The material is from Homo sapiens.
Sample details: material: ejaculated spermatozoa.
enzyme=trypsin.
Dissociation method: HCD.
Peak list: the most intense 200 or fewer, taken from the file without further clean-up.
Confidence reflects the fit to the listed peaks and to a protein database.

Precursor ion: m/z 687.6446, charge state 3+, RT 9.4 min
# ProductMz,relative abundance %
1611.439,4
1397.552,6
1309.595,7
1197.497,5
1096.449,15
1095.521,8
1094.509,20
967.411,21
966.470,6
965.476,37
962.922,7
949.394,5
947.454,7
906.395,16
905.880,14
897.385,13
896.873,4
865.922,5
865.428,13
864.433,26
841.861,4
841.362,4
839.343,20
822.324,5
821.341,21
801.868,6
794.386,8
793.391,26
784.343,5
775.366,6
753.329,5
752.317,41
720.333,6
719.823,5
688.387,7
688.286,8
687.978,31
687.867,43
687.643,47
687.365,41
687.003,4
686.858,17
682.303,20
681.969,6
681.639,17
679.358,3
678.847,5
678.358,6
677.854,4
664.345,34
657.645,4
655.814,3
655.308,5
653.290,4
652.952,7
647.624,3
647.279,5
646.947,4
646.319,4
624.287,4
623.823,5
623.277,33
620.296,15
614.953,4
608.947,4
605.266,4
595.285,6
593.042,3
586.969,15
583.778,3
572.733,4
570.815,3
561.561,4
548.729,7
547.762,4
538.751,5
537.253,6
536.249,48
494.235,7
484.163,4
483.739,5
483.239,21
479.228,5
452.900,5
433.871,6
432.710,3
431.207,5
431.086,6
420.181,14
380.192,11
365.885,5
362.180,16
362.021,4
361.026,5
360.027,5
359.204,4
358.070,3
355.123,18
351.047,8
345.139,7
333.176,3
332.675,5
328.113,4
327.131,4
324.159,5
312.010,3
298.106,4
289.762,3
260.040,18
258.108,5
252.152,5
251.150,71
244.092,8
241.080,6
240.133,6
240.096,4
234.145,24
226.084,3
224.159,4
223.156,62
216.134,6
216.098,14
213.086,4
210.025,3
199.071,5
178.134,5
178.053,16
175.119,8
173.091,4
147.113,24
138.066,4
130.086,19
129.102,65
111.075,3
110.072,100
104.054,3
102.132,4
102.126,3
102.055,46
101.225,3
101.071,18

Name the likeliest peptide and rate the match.
HLENEESQETAEKGGGMSK
Certainty: confident, 99%
Alternatives: n/a

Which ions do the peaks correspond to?
- y_1, 147.113
- y_2, 234.145
- y_5, 479.228
- y_6, 536.249
- y_7, 664.345
- y_7++, 332.675
- y_8, 793.391
- y_9, 864.433
- y_9++, 432.710
- y_10, 965.476
- y_10++, 483.239
- y_11, 1094.509
- y_11++, 547.762
- y_13, 1309.595
- y_13++, 655.308
- y_14++, 719.823
- y_15++, 784.343
- y_16++, 841.362
- y_17++, 905.880
- b_2, 251.150
- b_3, 380.192
- b_4, 494.235
- b_5, 623.277
- b_6, 752.317
- b_7, 839.343
- b_7++, 420.181
- b_8, 967.411
- b_9, 1096.449
- b_9++, 548.729
- b_10, 1197.497
- y_1-H2O, 129.102
- y_1-NH3, 130.086
- y_2-H2O, 216.134
- y_7-NH3++, 324.159
- y_8-H2O, 775.366
- y_10-H2O, 947.454
- y_11-H2O++, 538.751
- y_17-H2O++, 896.873
- y_17-NH3++, 897.385
- b_3-H2O, 362.180
- b_5-H2O, 605.266
- b_7-H2O, 821.341
- b_7-NH3, 822.324
- b_8-H2O, 949.394
- a_2, 223.156
- a_5, 595.285
- precursor-H2O+++, 681.639
- precursor+++, 687.643
- internal TA, 173.091
- internal SQ, 216.098
- internal QE-H2O, 240.096
- internal EN, 244.092
- internal QE, 258.108
- internal ESQ-H2O, 327.131
- internal ESQ, 345.139
- imm. Q, 101.071
- imm. E, 102.055
- imm. M, 104.054
- imm. H, 110.072
- imm. H isotope, 111.075
- a_2 isotope, 224.159
- b_2 isotope, 252.152
- y_7++ isotope, 333.176
- y_10++ isotope, 483.739
- y_6 isotope, 537.253
- y_13++ isotope, 655.814
- precursor-H2O+++ isotope, 681.969
- precursor+++ isotope, 687.978
- y_16++ isotope, 841.861
- y_11 isotope, 1095.521

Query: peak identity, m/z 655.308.
That's y_13++ at m/z 655.308, in other words the last 13 residues (SQETAEKGGGMSK), charge 2+.

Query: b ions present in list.
b2, b3, b4, b5, b6, b7, b8, b9 and b10.

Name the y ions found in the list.
y1, y2, y5, y6, y7, y8, y9, y10, y11, y13, y14, y15, y16 and y17.

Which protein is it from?
Protein FAM170A (FAM170A, A1A519), residues 9 to 27.